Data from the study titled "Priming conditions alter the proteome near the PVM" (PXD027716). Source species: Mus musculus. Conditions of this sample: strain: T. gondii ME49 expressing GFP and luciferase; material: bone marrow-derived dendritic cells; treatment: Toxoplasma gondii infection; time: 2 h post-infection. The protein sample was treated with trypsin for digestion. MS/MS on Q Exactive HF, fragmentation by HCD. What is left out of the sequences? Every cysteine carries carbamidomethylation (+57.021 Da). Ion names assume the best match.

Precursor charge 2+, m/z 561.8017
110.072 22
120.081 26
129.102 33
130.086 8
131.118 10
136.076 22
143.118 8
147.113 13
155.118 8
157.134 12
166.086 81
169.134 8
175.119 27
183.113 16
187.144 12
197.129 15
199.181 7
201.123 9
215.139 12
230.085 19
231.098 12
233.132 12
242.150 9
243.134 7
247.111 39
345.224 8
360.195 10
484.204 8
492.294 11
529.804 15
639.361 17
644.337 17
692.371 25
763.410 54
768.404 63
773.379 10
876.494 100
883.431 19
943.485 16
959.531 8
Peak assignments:
m/z 120.081: imm F
m/z 175.119: y(1)
m/z 183.113: b(2)-CH4SO
m/z 247.111: b(2)
m/z 360.195: b(3)
m/z 529.804: p-CH4SO^2
m/z 692.371: y(5)
m/z 763.410: y(6)
m/z 876.494: y(7)
m/z 959.531: y(8)-CH4SO
Potential peptides:
  VM(+15.99)LAEQLFR | 99%
PTMs: oxidation on M2 | Intensity explained: 39% | Backbone bonds with an ion: 4 of 8 | Protein match: Interferon-induced helicase C domain-containing protein 1 (Ifih1, Q8R5F7) | Species: Mus musculus